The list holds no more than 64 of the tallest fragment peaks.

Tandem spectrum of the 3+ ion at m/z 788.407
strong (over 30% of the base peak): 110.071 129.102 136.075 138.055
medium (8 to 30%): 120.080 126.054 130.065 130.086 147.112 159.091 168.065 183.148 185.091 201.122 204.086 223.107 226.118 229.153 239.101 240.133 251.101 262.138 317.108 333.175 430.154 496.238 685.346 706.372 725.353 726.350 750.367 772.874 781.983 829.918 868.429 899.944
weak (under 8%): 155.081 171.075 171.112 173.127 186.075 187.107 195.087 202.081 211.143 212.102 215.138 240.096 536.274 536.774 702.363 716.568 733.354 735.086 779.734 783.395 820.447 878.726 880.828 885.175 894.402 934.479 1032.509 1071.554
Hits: {"KNEKGQYISPFHDIPIYADK": "highly likely, 90%"}
Bond coverage: 8 of 19 | Taxon: Homo sapiens | Observed mass: 2362.199 Da
Explained peaks: y1+ 147.11, y2+ 262.14, y3+ 333.18, y4+ 496.24, y6+ 706.37, y8+ 934.48, y9++ 536.27, b13++ 772.87, y1-H2O+ 129.10, y1-NH3+ 130.09, b2-NH3+ 226.12, imm(H) 110.07, imm(F) 120.08, imm(Y) 136.08, y9++ iso1 536.77

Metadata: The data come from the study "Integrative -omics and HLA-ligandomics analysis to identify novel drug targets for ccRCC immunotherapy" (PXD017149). Sample from Homo sapiens. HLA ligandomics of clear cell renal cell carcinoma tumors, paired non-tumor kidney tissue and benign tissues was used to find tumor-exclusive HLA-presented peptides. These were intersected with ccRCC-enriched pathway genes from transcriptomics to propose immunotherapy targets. Was there a digestion step? No, the peptides were measured without protease treatment. Fragmentation by HCD; spectra measured on LTQ Orbitrap.